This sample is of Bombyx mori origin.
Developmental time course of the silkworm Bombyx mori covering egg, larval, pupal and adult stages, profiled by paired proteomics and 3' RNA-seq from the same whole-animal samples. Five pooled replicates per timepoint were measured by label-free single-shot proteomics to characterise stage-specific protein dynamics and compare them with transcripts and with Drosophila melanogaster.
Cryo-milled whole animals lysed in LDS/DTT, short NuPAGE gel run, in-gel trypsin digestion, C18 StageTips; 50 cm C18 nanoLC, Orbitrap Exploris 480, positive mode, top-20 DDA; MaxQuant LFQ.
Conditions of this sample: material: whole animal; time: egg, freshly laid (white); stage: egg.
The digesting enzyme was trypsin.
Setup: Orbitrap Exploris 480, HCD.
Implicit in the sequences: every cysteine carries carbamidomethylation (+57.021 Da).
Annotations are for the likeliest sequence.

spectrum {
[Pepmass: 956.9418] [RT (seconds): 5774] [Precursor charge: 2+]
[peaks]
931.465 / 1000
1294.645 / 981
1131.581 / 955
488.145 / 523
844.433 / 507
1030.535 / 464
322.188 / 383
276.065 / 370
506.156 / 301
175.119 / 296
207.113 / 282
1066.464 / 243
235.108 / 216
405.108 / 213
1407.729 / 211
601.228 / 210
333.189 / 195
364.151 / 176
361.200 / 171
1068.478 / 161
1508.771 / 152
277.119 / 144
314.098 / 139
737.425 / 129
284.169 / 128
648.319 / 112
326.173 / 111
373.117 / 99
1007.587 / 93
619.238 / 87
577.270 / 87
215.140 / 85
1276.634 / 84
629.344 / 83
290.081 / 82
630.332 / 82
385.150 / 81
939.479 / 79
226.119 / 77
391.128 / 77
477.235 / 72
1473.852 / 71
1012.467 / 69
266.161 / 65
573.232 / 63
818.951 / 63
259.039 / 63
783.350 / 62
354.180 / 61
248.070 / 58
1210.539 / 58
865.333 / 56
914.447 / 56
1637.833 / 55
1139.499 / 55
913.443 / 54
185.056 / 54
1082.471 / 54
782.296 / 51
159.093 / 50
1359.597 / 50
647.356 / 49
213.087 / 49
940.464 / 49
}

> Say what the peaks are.
175.119 -> y1, 361.200 -> y2, 577.270 -> y4, 844.433 -> y7, 931.465 -> y8, 1030.535 -> y9, 1131.581 -> y10, 1294.645 -> y11, 1407.729 -> y12, 1508.771 -> y13, 1637.833 -> y14, 276.065 -> b2, 405.108 -> b3, 506.156 -> b4, 619.238 -> b5, 1276.634 -> y11-18, 488.145 -> b4-18, 601.228 -> b5-18, 865.333 -> b7-18, 248.070 -> a2, 215.140 -> internal TL, 290.081 -> internal CE, 373.117 -> internal CET-18, 391.128 -> internal CET, 159.093 -> immonium W

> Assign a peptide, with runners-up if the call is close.
- DCETLYTVSPVASEWR [firm]

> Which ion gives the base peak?
For m/z 931.465, the assignment is y8: the last 8 residues (SPVASEWR), charge 1+.

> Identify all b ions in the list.
b2, b3, b4 and b5.

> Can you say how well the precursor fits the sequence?
That is an error of +0.9 ppm, since the calculated m/z is 956.9409.

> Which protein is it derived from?
Vitellogenin (VG, Q27309), residues 183 to 198; it is shared, with other genes numbering 1.